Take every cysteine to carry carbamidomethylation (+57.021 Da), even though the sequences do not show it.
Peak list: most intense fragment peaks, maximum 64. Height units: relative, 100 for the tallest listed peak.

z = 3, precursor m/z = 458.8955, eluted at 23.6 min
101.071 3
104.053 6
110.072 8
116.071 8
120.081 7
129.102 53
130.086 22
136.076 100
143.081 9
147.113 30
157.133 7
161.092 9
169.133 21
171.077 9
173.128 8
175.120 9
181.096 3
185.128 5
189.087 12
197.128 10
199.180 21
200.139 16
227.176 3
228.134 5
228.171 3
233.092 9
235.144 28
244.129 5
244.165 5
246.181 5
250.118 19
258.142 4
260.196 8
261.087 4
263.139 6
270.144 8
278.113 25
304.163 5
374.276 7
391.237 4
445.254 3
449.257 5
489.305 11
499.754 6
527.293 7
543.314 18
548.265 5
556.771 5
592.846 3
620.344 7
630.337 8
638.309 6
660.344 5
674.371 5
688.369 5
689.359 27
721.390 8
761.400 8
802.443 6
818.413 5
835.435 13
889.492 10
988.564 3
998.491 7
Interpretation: VYNYNTMDKVK [almost certain, 99%]
PTMs: none
Monoisotopic mass: 1373.6649 Da
Error: -0.2 ppm
Explained intensity: 47%
What each peak is:
m/z 104.053: M immonium
m/z 129.102: y1-H2O
m/z 130.086: y1-NH3
m/z 136.076: Y immonium
m/z 147.113: y1
m/z 228.171: y2-H2O
m/z 235.144: a2
m/z 246.181: y2
m/z 263.139: b2
m/z 374.276: y3
m/z 489.305: y4
m/z 499.754: y8++
m/z 548.265: y9-NH3++
m/z 556.771: y9++
m/z 620.344: y5
m/z 638.309: y10++
m/z 721.390: y6
m/z 818.413: y7-NH3
m/z 835.435: y7
m/z 998.491: y8

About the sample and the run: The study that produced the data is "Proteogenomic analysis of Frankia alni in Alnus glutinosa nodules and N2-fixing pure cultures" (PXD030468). Sample details: organism: Frankia alni; strain: ACN14a. Cleaved with trypsin. MS/MS acquired on Q Exactive HF.